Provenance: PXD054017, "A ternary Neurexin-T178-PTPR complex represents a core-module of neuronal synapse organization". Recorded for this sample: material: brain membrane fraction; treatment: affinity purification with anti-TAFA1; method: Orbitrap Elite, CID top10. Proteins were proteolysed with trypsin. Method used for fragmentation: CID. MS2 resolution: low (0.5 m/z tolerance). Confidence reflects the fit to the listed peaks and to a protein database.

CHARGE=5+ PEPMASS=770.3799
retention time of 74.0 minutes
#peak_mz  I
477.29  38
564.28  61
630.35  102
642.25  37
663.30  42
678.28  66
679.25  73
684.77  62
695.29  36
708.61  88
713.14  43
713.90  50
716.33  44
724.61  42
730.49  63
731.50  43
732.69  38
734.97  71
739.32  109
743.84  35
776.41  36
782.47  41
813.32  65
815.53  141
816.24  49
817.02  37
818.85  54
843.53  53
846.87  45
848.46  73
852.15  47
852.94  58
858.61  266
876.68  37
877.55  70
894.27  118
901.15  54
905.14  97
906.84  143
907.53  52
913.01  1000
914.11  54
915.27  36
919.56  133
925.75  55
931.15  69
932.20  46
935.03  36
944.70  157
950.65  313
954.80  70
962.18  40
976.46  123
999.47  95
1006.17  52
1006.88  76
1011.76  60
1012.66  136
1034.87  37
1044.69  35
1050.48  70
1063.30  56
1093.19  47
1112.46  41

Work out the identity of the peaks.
{"y5": 630.35, "y7 +NV": 843.53, "y16^2": 919.56, "y20^3": 739.32, "y22^3 +VE": 815.53, "y23^3 +E": 858.61, "y24^3 +Y": 913.01, "y25^3 +L": 950.65, "y26^3 +W": 1012.66, "b7": 813.32, "b8 +W": 999.47, "b9 +L": 1112.46, "y8 or y25-H2O^3": 944.70}

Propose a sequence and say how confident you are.
NVEDIELWLYEVEGHLASDDYGKDLTNVQNLQK
Est. probability: 99%

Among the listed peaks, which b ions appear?
b7, b8 and b9.